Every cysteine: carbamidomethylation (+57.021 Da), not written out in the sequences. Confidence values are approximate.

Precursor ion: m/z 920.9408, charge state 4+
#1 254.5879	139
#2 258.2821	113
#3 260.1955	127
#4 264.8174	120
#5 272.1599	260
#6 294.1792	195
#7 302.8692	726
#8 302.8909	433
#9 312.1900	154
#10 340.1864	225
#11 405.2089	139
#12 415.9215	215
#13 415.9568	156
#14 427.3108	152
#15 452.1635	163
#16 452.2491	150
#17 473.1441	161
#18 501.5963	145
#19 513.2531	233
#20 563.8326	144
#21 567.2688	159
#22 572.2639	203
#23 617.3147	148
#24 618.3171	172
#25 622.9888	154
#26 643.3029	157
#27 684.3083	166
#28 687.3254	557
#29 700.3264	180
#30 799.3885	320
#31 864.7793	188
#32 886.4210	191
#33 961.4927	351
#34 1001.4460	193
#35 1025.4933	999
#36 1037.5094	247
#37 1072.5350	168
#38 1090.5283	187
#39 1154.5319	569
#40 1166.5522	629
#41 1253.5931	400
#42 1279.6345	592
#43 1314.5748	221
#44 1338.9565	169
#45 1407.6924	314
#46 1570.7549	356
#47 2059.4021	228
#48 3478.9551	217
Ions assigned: y2 = 294.1792, y4 = 452.2491, y9 = 1025.4933, y9 2+ = 513.2531, y10 = 1154.5319, y11 = 1253.5931, b6 = 572.2639, b7 = 643.3029, b8 = 700.3264, b9 = 799.3885, b10 = 886.4210, b11 = 1001.4460, b14 = 1314.5748, y9-CH4SO = 961.4927, y10-CH4SO = 1090.5283, int(PLT) = 312.1900
Proposed sequence: VSAENAAGVSDPSEILGPLTADDAFVEPTM[Oxidation]DLSAFK
Conf.: probable, 90%
Modifications: oxidation on M30
Theoretical neutral mass: 3679.7451 Da
Protein: Titin (Ttn, A2ASS6)
Position in protein: 15155-15190
Organism: Mus musculus
Precursor neutral mass: 3679.734 Da
Order not fixed by the main ion series: V1-A6, P12-E14, I15-F25, P28-L32, S33-A34, F35-K36
Likely also present: SAIYQLEEEYENLLK (2+, m/z 921.46): y2 = 260.1955, b3 = 272.1599, y8 = 1037.5094, y9 = 1166.5522, y10 = 1279.6345, y11 = 1407.6924, y12 = 1570.7549

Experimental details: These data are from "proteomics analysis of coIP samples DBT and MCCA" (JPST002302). The sample material stems from Mus musculus. The sample: genotype: wild type; treatment: anti-MCCA antibody pull-down. Digestion was done with trypsin. Fragmentation was carried out by HCD, with Q Exactive as the instrument.